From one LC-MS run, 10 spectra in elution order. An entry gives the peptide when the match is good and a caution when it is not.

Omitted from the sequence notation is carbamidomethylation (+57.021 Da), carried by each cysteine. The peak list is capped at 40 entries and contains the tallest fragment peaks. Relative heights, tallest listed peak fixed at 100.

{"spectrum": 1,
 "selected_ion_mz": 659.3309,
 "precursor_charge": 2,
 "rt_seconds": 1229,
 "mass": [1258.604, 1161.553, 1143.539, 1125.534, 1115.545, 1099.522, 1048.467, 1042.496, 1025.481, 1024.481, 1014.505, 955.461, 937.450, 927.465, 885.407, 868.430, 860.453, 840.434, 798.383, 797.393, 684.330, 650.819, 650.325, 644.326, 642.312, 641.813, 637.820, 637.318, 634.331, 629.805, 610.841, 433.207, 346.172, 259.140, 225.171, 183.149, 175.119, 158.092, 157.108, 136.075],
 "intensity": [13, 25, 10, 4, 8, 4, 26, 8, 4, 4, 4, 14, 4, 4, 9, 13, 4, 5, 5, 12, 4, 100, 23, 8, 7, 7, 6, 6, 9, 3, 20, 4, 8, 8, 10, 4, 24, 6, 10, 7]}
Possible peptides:
  RIYSNYASSTR - 0.99
Share of listed intensity explained: 78%
Protein: Uncharacterized protein (Fjoh_2051, A5FI91)
Peak labels:
p-NH3++	650.819
y9	1048.467
y10	1161.553
y1	175.119
p-H2O++	650.325
b8	955.461
b7	868.430
b6	797.393
y1-H2O	157.108
b10	1143.539
b5	634.331
y8	885.407
y2-NH3	259.140
a10	1115.545
y3-NH3	346.172
b9	1042.496
immonium Y	136.075
y1-NH3	158.092
a7	840.434
a8	927.465
b9-H2O isotope	1025.481
y6	684.330
a9	1014.505
y4-NH3	433.207
b9-H2O	1024.481
b8-H2O	937.450
b10-H2O	1125.534

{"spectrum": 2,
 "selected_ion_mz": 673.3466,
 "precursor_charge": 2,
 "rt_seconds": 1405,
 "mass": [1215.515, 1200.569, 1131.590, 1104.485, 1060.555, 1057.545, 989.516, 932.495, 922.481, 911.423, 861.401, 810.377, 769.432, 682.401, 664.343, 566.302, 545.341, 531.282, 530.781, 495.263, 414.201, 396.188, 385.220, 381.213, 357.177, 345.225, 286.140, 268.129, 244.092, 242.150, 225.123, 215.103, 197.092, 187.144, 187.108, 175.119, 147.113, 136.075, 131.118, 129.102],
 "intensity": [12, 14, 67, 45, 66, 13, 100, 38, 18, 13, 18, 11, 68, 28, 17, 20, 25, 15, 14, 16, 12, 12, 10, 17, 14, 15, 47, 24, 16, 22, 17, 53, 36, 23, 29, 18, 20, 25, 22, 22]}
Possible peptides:
  [+42.0106]-TAAAGYSHTVAVR - 0.80
Peak labels:
y9	989.516
y7	769.432
y11	1131.590
y10	1060.555
b2	215.103
b3	286.140
y8	932.495
b2-H2O	197.092
a2	187.108
y6	682.401
y5	545.341
immonium Y	136.075
b3-H2O	268.129
y11++	566.302
y1	175.119
p-H2O++	664.343
y9++	495.263
y10++ isotope	531.282
y3	345.225
y10++	530.781
b4	357.177
b5	414.201
b5-H2O	396.188
y7++	385.220

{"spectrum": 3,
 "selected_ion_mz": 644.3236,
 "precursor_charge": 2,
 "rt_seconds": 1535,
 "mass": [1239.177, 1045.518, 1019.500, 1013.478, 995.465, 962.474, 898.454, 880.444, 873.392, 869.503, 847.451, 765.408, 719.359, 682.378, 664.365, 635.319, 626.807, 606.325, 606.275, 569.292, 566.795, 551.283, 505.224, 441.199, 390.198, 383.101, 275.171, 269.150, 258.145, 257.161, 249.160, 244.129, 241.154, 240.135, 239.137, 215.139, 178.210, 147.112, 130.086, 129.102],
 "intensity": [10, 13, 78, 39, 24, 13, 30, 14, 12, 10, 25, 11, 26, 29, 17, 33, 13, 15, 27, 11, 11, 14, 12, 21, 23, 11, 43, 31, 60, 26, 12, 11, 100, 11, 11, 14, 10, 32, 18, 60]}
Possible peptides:
  [+26.0157]-ELGDKLTDDQK - 0.90
Share of listed intensity explained: 87%
Protein: Chaperone protein DnaK (dnaK, A5FGL1)
Peak labels:
a2	241.154
y9	1019.500
y1-H2O	129.102
y2-NH3	258.145
y2	275.171
b9	1013.478
p-H2O++	635.319
y1	147.112
b2	269.150
b8	898.454
b6	682.378
y5	606.275
y6	719.359
y2-H2O	257.161
y7	847.451
b9-H2O	995.465
y3	390.198
b4	441.199
y1-NH3	130.086
b6-H2O	664.365
b5-H2O	551.283
b8-H2O	880.444
internal LT	215.139
y8	962.474
y4	505.224
y10++	566.795
internal DK	244.129
b5	569.292
b7-H2O	765.408

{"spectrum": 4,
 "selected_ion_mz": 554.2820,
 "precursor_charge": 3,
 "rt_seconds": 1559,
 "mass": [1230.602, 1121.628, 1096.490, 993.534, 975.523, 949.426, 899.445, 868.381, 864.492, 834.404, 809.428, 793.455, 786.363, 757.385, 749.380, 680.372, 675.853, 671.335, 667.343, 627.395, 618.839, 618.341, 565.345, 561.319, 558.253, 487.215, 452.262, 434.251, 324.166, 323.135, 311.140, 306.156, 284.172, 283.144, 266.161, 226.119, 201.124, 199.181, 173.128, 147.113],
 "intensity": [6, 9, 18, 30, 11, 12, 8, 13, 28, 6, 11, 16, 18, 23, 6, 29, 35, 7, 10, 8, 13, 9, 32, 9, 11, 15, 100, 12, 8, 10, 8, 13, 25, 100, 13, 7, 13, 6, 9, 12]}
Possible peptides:
  FYN[+0.9840]NKEALDIPAHK - 0.85
  FYNN[+0.9840]KEALDIPAHK - 0.15
Positional isomers that this scan does not fully resolve.
Share of listed intensity explained: 80%
Protein: PKD domain containing protein (Fjoh_0604, A5FMD4)
Peak labels, taking the likeliest candidate:
y4	452.262
a2	283.144
y12++	675.853
y5	565.345
y9	993.534
y6	680.372
y8	864.492
y2	284.172
y13++	757.385
b9	1096.490
y7	793.455
internal N[+0.9840]NKE	487.215
b7	868.381
y2-H2O	266.161
internal PAH	306.156
y11++ isotope	618.839
y4-H2O	434.251
y1	147.113
y9-H2O	975.523
y12-NH3++	667.343
y10++	561.319
y10	1121.628
y11++	618.341
b2	311.140

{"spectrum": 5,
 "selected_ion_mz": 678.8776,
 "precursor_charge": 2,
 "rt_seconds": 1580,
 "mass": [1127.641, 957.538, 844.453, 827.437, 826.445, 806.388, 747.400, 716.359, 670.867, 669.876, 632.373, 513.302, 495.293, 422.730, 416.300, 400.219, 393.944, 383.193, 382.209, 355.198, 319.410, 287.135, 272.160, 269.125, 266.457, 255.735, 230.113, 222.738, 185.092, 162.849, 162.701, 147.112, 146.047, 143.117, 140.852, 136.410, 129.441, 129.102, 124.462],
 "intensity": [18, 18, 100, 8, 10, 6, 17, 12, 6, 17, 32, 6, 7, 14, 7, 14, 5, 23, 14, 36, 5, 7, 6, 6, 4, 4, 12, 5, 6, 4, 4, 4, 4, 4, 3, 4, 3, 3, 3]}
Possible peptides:
  QTGILPN[+0.9840]SELRK - 0.99
Share of listed intensity explained: 73%
Protein: SusC-like TonB-dependent receptor (Fjoh_0403, A5FMY7)
Peak labels:
y7	844.453
y5	632.373
b4-NH3	383.193
y8	957.538
y10	1127.641
y6	747.400
p-H2O++	669.876
y7++	422.730
b4-H2O	382.209
b4	400.219
b2	230.113
y7-H2O	826.445
y3	416.300
b3	287.135
b5-H2O	495.293
b3-H2O	269.125
internal TGI	272.160
b5	513.302
y1	147.112
y1-H2O	129.102

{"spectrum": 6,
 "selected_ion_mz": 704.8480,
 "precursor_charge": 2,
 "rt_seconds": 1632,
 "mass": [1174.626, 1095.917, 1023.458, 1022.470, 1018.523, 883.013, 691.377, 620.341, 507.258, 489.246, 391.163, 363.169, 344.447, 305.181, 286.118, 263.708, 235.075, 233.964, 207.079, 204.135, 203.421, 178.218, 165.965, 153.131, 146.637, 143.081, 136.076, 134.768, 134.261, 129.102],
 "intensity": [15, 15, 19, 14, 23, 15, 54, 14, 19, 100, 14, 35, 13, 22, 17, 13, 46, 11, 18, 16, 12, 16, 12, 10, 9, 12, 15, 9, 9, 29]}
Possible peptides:
  M[+15.9949]SGVNNVALW[+15.9949]TGK - 0.90
Share of listed intensity explained: 65%
Protein: Aconitase (Fjoh_1951, A5FII7)
Peak labels:
y4-H2O	489.246
y6	691.377
b2	235.075
a4	363.169
y1-H2O	129.102
y9	1018.523
y3	305.181
y4	507.258
a2	207.079
y2	204.135
y11	1174.626
b4	391.163
y5	620.341

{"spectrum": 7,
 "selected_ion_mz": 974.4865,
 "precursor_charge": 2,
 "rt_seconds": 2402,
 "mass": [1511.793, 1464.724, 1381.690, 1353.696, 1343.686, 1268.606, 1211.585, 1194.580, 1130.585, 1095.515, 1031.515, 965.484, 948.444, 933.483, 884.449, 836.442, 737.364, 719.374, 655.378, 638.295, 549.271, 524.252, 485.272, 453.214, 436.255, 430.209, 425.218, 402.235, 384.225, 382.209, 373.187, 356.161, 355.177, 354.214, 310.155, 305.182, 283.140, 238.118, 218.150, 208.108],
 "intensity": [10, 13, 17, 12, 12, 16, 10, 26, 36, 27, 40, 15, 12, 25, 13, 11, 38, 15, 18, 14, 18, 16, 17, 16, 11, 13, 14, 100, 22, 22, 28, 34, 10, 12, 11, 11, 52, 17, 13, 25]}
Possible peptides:
  QPFPANVVFNN[+0.9840]GLM[+15.9949]PSAK - 0.90
  QPFPANVVFN[+0.9840]NGLM[+15.9949]PSAK - 0.05
Positional isomers that this scan does not fully resolve.
Share of listed intensity explained: 83%
Protein: cellulase (Fjoh_1022, A5FL64)
Peak labels, taking the likeliest candidate:
y4	402.235
internal PAN	283.140
y10-CH4SO	1031.515
b7-NH3	737.364
y11-CH4SO	1130.585
b3-NH3	356.161
b3	373.187
y10	1095.515
y11	1194.580
b2-H2O	208.108
internal PANV	382.209
y4-H2O	384.225
y5	549.271
y7-CH4SO	655.378
b13-H2O	1381.690
y5-CH4SO	485.272
b4-NH3	453.214
b5-NH3	524.252
b12-H2O	1268.606
p-H2O++	965.484
y7	719.374
b6-NH3	638.295
y2	218.150
internal FPAN	430.209
y9-CH4SO	884.449
y9	948.444
y3	305.182
b3-H2O	355.177
b11-H2O	1211.585
y15-CH4SO	1511.793

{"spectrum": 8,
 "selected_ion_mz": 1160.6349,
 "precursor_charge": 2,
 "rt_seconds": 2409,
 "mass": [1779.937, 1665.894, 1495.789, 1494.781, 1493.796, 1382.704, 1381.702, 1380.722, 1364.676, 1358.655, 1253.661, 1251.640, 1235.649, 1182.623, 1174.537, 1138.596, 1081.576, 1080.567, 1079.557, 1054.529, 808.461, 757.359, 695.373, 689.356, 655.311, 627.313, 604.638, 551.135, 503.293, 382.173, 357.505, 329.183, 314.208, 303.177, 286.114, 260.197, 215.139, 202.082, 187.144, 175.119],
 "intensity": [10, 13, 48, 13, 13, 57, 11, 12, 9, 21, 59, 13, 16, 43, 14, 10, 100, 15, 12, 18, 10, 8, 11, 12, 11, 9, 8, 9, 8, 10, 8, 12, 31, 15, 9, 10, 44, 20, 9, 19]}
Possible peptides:
  TIVINNGLLEATPSH[+15.9949]SQLIQR - 0.40
  TIVINNGLLEATP[+15.9949]SHSQLIQR - 0.35
Positional isomers that this scan does not fully resolve.
Peak labels, taking the likeliest candidate:
y9	1081.576
y11	1253.661
y12	1382.704
y13	1495.789
b2	215.139
y10	1182.623
b3	314.208
y1	175.119
y11-H2O	1235.649
y2	303.177
y15	1665.894
internal SQL	329.183
b7-NH3	695.373
y16	1779.937
b8-NH3	808.461
a2	187.144
internal NNG	286.114

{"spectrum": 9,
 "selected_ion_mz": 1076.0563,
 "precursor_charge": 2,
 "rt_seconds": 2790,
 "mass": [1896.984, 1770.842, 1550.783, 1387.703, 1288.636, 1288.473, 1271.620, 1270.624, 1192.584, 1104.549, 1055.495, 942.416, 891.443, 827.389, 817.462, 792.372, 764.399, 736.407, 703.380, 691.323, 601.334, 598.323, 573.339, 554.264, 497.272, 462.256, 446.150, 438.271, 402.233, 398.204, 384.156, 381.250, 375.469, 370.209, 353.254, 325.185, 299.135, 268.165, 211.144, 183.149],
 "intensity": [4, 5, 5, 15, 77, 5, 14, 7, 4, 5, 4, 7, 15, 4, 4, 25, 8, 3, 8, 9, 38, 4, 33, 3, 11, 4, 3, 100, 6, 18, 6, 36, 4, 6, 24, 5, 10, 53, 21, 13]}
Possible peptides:
  [+26.0157]-IAGLGYYVPSNVVTNDDLSK - 0.90
Share of listed intensity explained: 89%
Protein: Beta-ketoacyl-[acyl-carrier-protein] synthase III (fabH, A5FNC5)
Peak labels:
b5	438.271
y12	1288.636
b3	268.165
b6	601.334
b4	381.250
a6	573.339
y7	792.372
a4	353.254
b2	211.144
internal VPSN	398.204
y13	1387.703
y8	891.443
y12-NH3	1271.620
a2	183.149
internal PSNVV	497.272
internal PSN	299.135
y6	691.323
b7	764.399
y12-H2O	1270.624
internal GYY	384.156
y10	1104.549
y16	1770.842
y4	462.256
internal PSNVVT	598.323
internal TNDD	446.150
a7	736.407

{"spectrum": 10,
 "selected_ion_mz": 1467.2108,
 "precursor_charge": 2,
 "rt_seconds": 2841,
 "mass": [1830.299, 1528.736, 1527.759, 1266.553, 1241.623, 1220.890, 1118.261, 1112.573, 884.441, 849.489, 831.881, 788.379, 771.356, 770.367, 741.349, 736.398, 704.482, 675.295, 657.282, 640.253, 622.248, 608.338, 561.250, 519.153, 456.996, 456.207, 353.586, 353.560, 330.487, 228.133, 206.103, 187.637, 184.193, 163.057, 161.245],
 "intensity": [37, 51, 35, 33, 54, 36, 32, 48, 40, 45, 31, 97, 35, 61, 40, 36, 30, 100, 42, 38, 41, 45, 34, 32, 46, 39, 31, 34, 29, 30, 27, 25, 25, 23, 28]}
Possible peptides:
  ISDTGSNILIDNYN[+0.9840]TAEFDLQFNSIK - 0.25
  ISDTGSNILIDNYNTAEFDLQFNSIK isolated at M+1 - 0.15
  ISDTGSNILIDN[+0.9840]YNTAEFDLQFNSIK - 0.15
Peak labels, taking the likeliest candidate:
b7	675.295
b8	788.379
b8-H2O	770.367
y5	608.338
y7	849.489
b7-H2O	657.282
b9-NH3	884.441
b5-H2O	456.207
y6	736.398
b8-NH3	771.356
y13	1527.759
b6	561.250
internal NI	228.133

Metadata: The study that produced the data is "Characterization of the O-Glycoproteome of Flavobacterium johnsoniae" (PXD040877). Species of origin: Flavobacterium johnsoniae UW101. Cells fractionated into membrane, soluble and culture fluid; SDS-PAGE, 12 gel bands excised, in-gel trypsin digestion; label-free LC-MS/MS on Orbitrap Fusion Lumos. Protein cleavage by trypsin. Tandem mass spectra were obtained on Orbitrap Fusion Lumos.